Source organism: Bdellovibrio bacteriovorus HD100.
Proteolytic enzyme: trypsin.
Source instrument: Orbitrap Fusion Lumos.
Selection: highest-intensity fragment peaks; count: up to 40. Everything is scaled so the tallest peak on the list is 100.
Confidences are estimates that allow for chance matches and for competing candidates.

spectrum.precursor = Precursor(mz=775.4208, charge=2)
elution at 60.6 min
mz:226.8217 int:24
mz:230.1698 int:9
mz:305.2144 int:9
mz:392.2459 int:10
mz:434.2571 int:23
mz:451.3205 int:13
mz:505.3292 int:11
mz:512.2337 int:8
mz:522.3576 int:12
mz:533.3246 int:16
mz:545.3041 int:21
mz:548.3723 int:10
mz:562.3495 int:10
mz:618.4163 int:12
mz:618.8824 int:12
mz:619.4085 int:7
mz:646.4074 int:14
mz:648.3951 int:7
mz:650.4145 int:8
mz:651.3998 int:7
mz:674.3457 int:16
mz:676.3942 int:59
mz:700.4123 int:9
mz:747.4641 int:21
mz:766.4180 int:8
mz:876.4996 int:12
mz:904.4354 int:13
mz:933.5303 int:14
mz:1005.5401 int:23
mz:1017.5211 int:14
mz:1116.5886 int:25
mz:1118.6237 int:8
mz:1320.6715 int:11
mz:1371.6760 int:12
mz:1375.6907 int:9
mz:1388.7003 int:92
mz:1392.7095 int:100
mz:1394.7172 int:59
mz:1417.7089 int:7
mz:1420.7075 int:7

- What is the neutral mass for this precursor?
  1548.827 Da, from (m/z − 1.00728) × 2.

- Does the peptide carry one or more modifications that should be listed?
  Yes. On the peptide: a TMTpro tag on the N-terminus.

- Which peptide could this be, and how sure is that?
  (+304.21)-EVLTEELQER 99%

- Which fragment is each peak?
  y9 1116.5886 | b1 434.2571 | b6 1005.5401 | y4 545.3041 | y5 674.3457 | b2 533.3246 | b3 646.4074 | y8 1017.5211 | y7 904.4354 | b5 876.4996 | a3 618.4163 | a2 505.3292 | intact tag 305.2144 | b7 1118.6237 | precursor-18^2 766.4180

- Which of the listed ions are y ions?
  y4, y5, y7, y8 and y9.

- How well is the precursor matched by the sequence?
  theoretical_mz=775.4233; error=-3.2 ppm.

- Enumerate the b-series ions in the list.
  b1, b2, b3, b5, b6 and b7.